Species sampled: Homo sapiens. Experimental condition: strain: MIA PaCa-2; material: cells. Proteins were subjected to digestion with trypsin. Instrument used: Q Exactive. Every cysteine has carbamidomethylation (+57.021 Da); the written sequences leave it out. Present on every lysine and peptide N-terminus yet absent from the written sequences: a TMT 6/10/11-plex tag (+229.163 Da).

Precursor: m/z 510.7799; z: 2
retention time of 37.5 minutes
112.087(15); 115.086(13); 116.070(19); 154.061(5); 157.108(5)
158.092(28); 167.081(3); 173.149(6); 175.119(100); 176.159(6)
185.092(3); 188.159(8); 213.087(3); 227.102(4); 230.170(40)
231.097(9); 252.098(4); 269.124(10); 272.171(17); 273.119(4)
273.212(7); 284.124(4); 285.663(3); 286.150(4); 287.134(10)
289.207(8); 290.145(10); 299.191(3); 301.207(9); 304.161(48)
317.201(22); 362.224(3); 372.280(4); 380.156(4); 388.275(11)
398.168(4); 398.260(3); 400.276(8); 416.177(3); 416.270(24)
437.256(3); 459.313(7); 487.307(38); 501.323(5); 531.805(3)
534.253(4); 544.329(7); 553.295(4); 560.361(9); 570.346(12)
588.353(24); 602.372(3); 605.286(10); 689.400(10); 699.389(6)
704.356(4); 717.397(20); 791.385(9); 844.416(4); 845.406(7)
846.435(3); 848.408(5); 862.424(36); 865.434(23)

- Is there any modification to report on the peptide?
  No, none.

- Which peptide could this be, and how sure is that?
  {"SVATEER": 0.99}

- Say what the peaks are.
  Imm-R-NH3 (112.087); y_1-H2O (157.108); y_1-NH3 (158.092); y_1 (175.119); int. TE-H2O (213.087); intact tag (230.170); int. TE (231.097); y_2-H2O (286.150); y_2-NH3 (287.134); a_1 (289.207); y_2 (304.161); b_1 (317.201); a_2 (388.275); b_2-H2O (398.260); y_3-NH3 (416.177); b_2 (416.270); a_3 (459.313); b_3 (487.307); y_4 (534.253); a_4 (560.361); b_4-H2O (570.346); b_4 (588.353); y_5 (605.286); a_5 (689.400); b_5-H2O (699.389); y_6 (704.356); b_5 (717.397); b_6 (846.435)